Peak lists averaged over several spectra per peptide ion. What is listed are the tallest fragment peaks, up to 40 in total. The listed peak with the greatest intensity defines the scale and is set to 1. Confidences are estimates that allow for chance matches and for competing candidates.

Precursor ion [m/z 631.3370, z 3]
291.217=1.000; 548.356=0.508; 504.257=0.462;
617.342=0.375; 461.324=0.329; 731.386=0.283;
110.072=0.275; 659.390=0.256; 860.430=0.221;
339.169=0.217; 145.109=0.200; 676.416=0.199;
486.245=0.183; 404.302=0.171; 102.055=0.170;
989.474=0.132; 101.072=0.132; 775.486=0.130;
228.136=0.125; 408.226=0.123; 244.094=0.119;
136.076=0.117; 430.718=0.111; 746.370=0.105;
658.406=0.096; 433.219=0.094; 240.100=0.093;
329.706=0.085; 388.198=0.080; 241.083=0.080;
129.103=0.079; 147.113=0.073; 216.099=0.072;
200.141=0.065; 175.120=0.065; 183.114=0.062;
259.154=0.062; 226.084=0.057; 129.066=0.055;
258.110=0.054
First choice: [iTRAQ4plex]-NSSALNEEQVQSGIK[iTRAQ4plex]
Reliability: 99%
Order not shown by the fragments: none
Ion assignments:
291.217 → y_1
548.356 → y_4
504.257 → b_4
617.342 → b_5
461.324 → y_3
731.386 → b_6
659.390 → y_5-NH3
860.430 → b_7
145.109 → cleaved tag
676.416 → y_5
486.245 → b_4-H2O
404.302 → y_2
102.055 → immonium E
989.474 → b_8
101.072 → immonium Q
775.486 → y_6
228.136 → int(LN)
244.094 → int(NE)
658.406 → y_5-H2O
433.219 → b_3
240.100 → int(EQ-H2O)
329.706 → y_5-H2O 2+
216.099 → int(QS)
200.141 → int(LN-CO)
259.154 → b_1
226.084 → int(NE-H2O)
258.110 → int(EQ)

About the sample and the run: The sample analysed here came from Plasmodium falciparum. Fragmented by HCD.